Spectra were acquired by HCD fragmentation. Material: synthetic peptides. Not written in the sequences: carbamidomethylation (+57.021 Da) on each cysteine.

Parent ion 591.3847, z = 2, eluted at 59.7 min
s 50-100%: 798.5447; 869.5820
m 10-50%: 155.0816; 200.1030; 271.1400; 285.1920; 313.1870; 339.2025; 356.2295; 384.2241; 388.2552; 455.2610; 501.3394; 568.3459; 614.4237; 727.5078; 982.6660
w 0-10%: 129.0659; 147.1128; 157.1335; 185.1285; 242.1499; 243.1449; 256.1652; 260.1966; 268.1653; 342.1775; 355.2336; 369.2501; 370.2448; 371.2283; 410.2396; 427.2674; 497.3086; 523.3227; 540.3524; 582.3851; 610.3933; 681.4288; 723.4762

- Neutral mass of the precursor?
  By the relation M = (m/z − 1.00728) × 2, M is 1180.755 Da.

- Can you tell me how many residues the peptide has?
  Length: 12 residues.

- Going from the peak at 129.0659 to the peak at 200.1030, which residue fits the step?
  The distance between the peaks is 71.0371, which fits the residue mass of alanine (A), 71.0371.

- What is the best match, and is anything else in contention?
  AGALAALLLQLK
Confidence: confident, 99%

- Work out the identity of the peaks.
  b2 (129.0659), y1 (147.1128), internal AL-CO (157.1335), internal AL (185.1285), b3 (200.1030), internal LQ (242.1499), internal ALA (256.1652), y2 (260.1966), a4 (285.1920), b4 (313.1870), internal LLQ (355.2336), a5 (356.2295), internal LAAL (369.2501), y3-H2O (370.2448), y3-NH3 (371.2283), b5 (384.2241), y3 (388.2552), a6 (427.2674), b6 (455.2610), y4 (501.3394), a7 (540.3524), b7 (568.3459), precursor-H2O(2+) (582.3851), y5 (614.4237), b8 (681.4288), y6 (727.5078), y7 (798.5447), y8 (869.5820), y9 (982.6660)

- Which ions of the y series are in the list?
  y1, y2, y3, y4, y5, y6, y7, y8 and y9.

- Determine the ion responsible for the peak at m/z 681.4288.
  The ion b8 gives the peak at m/z 681.4288; it corresponds to the first 8 residues (AGALAALL), charge 1+.

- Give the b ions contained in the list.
  b2, b3, b4, b5, b6, b7 and b8.